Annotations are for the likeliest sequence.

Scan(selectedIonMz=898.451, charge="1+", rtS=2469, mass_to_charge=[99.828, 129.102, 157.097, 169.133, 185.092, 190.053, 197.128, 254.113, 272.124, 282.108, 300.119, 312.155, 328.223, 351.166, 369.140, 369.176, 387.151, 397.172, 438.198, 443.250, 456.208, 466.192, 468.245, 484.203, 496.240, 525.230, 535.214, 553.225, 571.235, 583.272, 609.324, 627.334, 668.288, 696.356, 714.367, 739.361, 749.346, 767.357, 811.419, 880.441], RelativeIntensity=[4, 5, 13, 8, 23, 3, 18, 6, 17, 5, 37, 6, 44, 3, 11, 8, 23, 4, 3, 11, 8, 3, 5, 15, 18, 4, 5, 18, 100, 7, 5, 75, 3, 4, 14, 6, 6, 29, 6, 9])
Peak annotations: {"328.223": "y3 +PVL", "443.250": "y4 +D", "627.334": "y6 +PS", "714.367": "y7 +S", "811.419": "y8 +P", "185.092": "b2 +SP", "272.124": "b3 +S", "369.176": "b4 +P", "456.208": "b5 +S", "571.235": "b6 +D", "668.288": "b7 +P", "767.357": "b8 +V", "609.324": "y6-H2O", "696.356": "y7-H2O", "351.166": "b4-H2O", "438.198": "b5-H2O", "553.225": "b6-H2O", "749.346": "b8-H2O", "157.097": "a2", "739.361": "a8", "880.441": "p-H2O", "169.133": "internal-PV-CO", "197.128": "internal-PV", "282.108": "internal-PSD-H2O", "300.119": "internal-PSD", "312.155": "internal-DPV", "387.151": "internal-SPSD", "397.172": "internal-PSDP", "484.203": "internal-PSPSD", "496.240": "internal-PSDPV"}
First choice: SPSPSDPVL
Confidence: 0.99
Mods: none; Formula: C39H63N9O15; Backbone bonds with an ion: 8 of 8; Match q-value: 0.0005; Taxon: Homo sapiens; Order not shown by the fragments: none

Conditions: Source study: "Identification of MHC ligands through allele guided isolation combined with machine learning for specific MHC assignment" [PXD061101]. The biological material was derived from Homo sapiens. Experimental condition: strain: LP-1; material: cell line MHC class I immunopeptides; extract: 35% acetonitrile C18 elution. The peptides were analyzed without enzymatic digestion. Acquired on Q Exactive with HCD.